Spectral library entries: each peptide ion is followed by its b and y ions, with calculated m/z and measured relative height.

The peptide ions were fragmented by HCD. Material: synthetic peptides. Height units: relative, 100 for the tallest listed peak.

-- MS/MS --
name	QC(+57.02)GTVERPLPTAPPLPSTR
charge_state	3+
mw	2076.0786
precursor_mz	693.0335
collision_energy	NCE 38
1246.715 (11) y12;
1036.579 (22) y10;
975.017 (13) y18^2;
939.526 (8) y9;
895.002 (47) y17^2;
866.491 (6) y16^2;
838.478 (14) y8;
815.967 (11) y15^2;
767.441 (80) y7;
766.433 (8) y14^2;
752.882 (4) b14^2;
701.912 (8) y13^2;
670.388 (100) y6;
573.336 (13) y5;
460.251 (65) y4;
384.224 (66) y7^2;
363.199 (4) y3;
335.698 (9) y6^2;
289.096 (11) b2;
276.167 (3) y2;
230.629 (5) y4^2;
175.119 (50) y1

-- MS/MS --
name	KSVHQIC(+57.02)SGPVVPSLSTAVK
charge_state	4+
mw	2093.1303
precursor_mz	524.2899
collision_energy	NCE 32
1193.609 (4) b11;
997.488 (19) b9;
940.467 (4) b8;
853.435 (4) b7;
802.467 (87) y8;
705.414 (35) y7;
693.404 (5) b6;
646.843 (10) b12^2;
618.382 (19) y6;
597.308 (75) b11^2;
580.320 (6) b5;
547.774 (51) b10^2;
505.298 (14) y5;
499.248 (61) b9^2;
470.737 (5) b8^2;
452.262 (5) b4;
427.221 (5) b7^2;
418.266 (3) y4;
401.737 (100) y8^2;
317.218 (3) y3;
246.181 (3) y2;
216.134 (2) b2;
147.113 (17) y1

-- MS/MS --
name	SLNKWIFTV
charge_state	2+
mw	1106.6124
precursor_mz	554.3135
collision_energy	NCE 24
907.504 (56) y7;
889.493 (93) b7;
793.461 (36) y6;
742.425 (76) b6;
219.134 (100) y2;
201.123 (66) b2;
118.086 (36) y1

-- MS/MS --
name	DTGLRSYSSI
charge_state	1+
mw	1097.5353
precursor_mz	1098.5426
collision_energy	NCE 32
983.516 (100) y9;
967.448 (6) b9;
882.468 (3) y8;
880.416 (2) b8;
825.446 (1) y7;
793.384 (2) b7;
712.362 (2) y6;
630.321 (4) b6;
556.261 (1) y5;
543.289 (14) b5;
469.229 (1) y4;
387.187 (5) b4;
306.166 (1) y3;
274.103 (4) b3;
219.134 (1) y2;
217.082 (1) b2

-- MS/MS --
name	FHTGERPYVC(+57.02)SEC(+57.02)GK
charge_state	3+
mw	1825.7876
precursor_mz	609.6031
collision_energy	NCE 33
1099.455 (5) y9;
1087.532 (1) b9;
840.367 (4) y14^2;
839.339 (3) y7;
812.338 (1) b13^2;
771.837 (100) y13^2;
740.270 (9) y6;
732.322 (2) b12^2;
721.314 (30) y12^2;
692.803 (1) y11^2;
667.801 (1) b11^2;
628.282 (4) y10^2;
624.285 (1) b10^2;
580.240 (6) y5;
572.246 (1) b5;
550.231 (1) y9^2;
544.270 (1) b9^2;
494.735 (1) b8^2;
493.208 (3) y4;
386.182 (5) b3;
370.639 (1) y6^2;
364.677 (1) b6^2;
364.165 (21) y3;
285.135 (83) b2;
204.134 (16) y2;
147.113 (9) y1

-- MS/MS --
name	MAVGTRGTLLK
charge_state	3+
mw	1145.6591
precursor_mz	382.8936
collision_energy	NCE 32
944.589 (3) y9;
845.520 (38) y8;
788.499 (3) y7;
774.393 (2) b8;
531.350 (3) y5;
508.317 (54) y10^2;
472.798 (44) y9^2;
423.264 (29) y8^2;
394.753 (3) y7^2;
373.281 (3) y3;
260.197 (27) y2;
203.085 (33) b2;
187.144 (3) y3^2;
147.113 (100) y1

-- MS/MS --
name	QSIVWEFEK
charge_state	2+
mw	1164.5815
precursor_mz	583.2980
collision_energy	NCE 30
1037.530 (12) y8;
950.498 (26) y7;
837.414 (53) y6;
738.346 (100) y5;
552.266 (32) y4;
428.250 (2) b4;
423.224 (28) y3;
419.211 (5) y6^2;
329.182 (8) b3;
276.155 (10) y2;
216.098 (13) b2;
147.113 (16) y1

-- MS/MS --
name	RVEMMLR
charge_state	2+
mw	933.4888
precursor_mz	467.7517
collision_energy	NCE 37
778.395 (47) y6;
760.384 (19) b6;
679.327 (44) y5;
647.300 (64) b5;
550.284 (30) y4;
516.260 (50) b4;
419.243 (6) y3;
385.219 (32) b3;
288.203 (6) y2;
256.177 (4) b2;
175.119 (100) y1